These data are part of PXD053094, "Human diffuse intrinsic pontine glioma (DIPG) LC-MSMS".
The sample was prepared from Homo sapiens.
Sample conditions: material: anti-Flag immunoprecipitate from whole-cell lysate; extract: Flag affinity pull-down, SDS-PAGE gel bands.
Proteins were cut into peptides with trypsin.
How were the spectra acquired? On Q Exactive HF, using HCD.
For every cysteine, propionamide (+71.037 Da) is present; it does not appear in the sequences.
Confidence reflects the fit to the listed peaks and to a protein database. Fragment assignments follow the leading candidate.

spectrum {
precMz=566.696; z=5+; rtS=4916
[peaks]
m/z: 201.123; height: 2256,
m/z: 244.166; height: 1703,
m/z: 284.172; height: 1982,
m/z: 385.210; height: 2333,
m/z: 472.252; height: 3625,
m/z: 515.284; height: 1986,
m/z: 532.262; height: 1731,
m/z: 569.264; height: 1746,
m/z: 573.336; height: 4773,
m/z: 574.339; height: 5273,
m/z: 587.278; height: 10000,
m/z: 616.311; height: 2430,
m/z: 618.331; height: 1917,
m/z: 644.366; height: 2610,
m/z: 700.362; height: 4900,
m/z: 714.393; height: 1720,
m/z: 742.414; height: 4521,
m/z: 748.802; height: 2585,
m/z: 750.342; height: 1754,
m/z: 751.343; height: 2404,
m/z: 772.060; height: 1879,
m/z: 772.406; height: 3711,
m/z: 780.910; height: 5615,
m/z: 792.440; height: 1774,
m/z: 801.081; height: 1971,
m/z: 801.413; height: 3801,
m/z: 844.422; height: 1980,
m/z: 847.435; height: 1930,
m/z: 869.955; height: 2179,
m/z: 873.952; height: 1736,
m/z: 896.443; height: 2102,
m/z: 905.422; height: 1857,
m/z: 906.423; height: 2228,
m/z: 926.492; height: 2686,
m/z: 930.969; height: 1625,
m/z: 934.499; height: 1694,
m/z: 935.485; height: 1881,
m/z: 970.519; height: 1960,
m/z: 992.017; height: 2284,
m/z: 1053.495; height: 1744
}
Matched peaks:
587.278: y5
780.910: y13++
700.362: y6
801.413: y20+++ isotope
772.406: y13-NH3++
472.252: y4
385.210: internal-PSLS
992.017: b17++
201.123: internal-SL
284.172: y2
801.081: y20+++
847.435: y7
569.264: y5-H2O
873.952: y14++
714.393: internal-PSRPYL
930.969: y15++
Possible identities:
#1 MPSLSPIDKNWPSRPYLFLDSTHK - high
Modified residues: none | Chemical formula: C130H197N33O36S | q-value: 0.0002 | Organism: Homo sapiens | Order not fixed by the main ion series: M1-L4, S5-K9, P12-L17, S21-T22, H23-K24